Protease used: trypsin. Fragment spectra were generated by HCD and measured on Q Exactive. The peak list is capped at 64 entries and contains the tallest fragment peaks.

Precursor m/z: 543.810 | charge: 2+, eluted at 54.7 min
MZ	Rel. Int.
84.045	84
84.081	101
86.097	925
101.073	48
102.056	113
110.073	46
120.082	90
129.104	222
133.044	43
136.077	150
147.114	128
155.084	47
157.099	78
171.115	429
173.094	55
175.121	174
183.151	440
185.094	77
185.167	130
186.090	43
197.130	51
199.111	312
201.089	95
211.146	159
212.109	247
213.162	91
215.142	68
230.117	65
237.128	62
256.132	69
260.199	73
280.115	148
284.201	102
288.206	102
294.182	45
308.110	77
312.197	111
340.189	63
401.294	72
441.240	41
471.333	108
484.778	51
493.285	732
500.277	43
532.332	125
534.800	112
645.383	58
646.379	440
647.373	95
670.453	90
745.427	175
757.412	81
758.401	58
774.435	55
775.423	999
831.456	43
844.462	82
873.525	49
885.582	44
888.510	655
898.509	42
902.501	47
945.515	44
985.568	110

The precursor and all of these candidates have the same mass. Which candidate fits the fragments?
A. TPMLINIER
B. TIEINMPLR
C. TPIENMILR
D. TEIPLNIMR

Best fit: C

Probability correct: 99%
Peak labels: 84.05 -> E-H2O immonium | 86.10 -> L/I immonium | 102.06 -> E immonium | 171.12 -> a2 | 175.12 -> y1 | 183.15 -> internal PI-CO | 199.11 -> b2 | 211.15 -> internal PI | 284.20 -> a3 | 288.21 -> y2 | 294.18 -> b3-H2O | 312.20 -> b3 | 340.19 -> internal PIE | 401.29 -> y3 | 441.24 -> b4 | 493.29 -> y8++ | 532.33 -> y4 | 534.80 -> parent-H2O++ | 646.38 -> y5 | 757.41 -> y6-H2O | 758.40 -> y6-NH3 | 775.42 -> y6 | 888.51 -> y7 | 985.57 -> y8